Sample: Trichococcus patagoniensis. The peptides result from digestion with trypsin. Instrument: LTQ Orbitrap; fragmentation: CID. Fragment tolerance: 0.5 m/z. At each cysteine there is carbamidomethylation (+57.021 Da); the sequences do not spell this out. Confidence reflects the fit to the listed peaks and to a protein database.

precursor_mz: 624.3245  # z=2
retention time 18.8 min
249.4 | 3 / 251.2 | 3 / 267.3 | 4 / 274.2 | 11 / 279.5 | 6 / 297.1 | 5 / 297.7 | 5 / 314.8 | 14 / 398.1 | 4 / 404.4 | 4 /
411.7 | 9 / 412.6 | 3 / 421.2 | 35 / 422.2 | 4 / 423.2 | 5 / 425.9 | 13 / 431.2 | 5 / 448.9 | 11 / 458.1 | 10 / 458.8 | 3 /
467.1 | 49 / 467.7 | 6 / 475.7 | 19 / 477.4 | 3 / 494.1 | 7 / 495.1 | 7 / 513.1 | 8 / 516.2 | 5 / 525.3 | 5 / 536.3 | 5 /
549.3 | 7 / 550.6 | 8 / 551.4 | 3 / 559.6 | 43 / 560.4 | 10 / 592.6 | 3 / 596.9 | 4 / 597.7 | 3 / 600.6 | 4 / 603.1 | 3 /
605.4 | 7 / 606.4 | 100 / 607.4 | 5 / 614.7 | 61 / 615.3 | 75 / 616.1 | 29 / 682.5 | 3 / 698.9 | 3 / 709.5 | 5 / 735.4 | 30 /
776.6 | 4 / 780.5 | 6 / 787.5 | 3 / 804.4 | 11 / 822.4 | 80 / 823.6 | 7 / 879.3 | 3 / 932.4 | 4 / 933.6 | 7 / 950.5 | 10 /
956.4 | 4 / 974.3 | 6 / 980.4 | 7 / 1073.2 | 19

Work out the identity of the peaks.
m/z 606.4: y_5
m/z 822.4: y_7
m/z 615.3: parent-H2O++
m/z 421.2: y_3
m/z 735.4: y_6
m/z 475.7: y_8++
m/z 804.4: y_7-H2O
m/z 274.2: y_2
m/z 950.5: y_8
m/z 411.7: y_7++
m/z 513.1: b_5
m/z 823.6: y_7 13C
m/z 549.3: y_4
m/z 525.3: y_9++
m/z 607.4: y_5 13C
m/z 956.4: b_9-H2O
m/z 932.4: y_8-H2O
m/z 422.2: y_3 13C

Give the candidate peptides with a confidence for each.
[Gln->pyro-Glu]-QSVQSEGKFVR (0.99)

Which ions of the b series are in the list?
b5.

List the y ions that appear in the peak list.
y2, y3, y4, y5, y6, y7, y8 and y9.

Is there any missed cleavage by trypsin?
Cleavage was missed after K8, for a total of 1.

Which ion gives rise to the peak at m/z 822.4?
m/z 822.4 represents y_7, namely the last 7 residues (SEGKFVR), charge 1+.